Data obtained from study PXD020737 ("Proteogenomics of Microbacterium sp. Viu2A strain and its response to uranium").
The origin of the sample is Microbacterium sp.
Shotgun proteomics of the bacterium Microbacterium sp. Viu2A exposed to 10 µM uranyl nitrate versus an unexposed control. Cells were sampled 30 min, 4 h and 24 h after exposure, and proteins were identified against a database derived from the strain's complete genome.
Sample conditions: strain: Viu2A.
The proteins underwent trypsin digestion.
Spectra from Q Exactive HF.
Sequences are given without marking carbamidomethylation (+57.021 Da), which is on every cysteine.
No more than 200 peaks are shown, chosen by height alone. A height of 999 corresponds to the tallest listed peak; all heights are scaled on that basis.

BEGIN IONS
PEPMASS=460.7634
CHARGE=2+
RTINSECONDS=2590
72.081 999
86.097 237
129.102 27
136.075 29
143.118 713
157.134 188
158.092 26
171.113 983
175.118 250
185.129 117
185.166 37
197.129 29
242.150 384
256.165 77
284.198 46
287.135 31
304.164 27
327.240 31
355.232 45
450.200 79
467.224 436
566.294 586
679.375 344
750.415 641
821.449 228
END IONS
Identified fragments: 72.08 is imm(V), 86.10 is imm(L/I), 136.08 is imm(Y), 143.12 is a2, 157.13 is internal AL-CO, 158.09 is y1-NH3, 171.11 is b2, 175.12 is y1, 185.13 is internal AL, 242.15 is b3, 256.17 is internal AAL, 284.20 is internal ALV, 287.14 is y2-NH3, 304.16 is y2, 327.24 is a4, 355.23 is b4, 450.20 is y3-NH3, 467.22 is y3, 566.29 is y4, 679.38 is y5, 750.42 is y6, 821.45 is y7
Peptide call: VAALVYER
Certainty: confident
Formula: C42H69N11O12 | Calculated monoisotopic mass: 919.5127 Da | Error: -0.5 ppm | Backbone bonds with an ion: 7 of 7